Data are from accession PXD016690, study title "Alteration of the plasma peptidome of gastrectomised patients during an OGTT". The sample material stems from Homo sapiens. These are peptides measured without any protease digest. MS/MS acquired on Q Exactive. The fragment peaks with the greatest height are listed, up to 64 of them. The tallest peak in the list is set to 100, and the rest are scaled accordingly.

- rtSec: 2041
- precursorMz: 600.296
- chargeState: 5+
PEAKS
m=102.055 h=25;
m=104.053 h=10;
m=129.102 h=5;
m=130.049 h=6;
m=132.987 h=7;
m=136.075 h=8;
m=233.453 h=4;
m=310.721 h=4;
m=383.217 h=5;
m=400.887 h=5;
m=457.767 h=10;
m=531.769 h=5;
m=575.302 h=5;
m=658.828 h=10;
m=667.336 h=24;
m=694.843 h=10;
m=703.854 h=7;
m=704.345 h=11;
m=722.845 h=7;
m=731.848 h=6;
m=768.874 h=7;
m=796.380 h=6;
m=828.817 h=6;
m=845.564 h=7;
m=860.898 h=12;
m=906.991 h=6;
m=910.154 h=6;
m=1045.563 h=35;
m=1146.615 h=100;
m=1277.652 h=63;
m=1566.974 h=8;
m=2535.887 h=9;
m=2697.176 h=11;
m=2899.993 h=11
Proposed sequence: ELRIETKGQYDEEEMTMQQAKRRQ
Match probability: 90%
Other contenders: -
Mods: none
Molecular formula: C123H205N39O44S2
Protein: Desmoglein-3 (DSG3, P32926)
Species: Homo sapiens
Measured neutral mass: 2996.444 Da
Order taken from the database: E1-D11, Q18-Q24
What each peak is:
y7^2+ 457.767
y8 1045.563
y9 1146.615
y10 1277.652
y11^2+ 703.854
b11^2+ 667.336
b12^2+ 731.848
b13^2+ 796.380
b14^2+ 860.898
y1-17 130.049
y11-18^2+ 694.843
b11-17^2+ 658.828
b12-18^2+ 722.845
a1 102.055
immonium M 104.053
immonium Y 136.075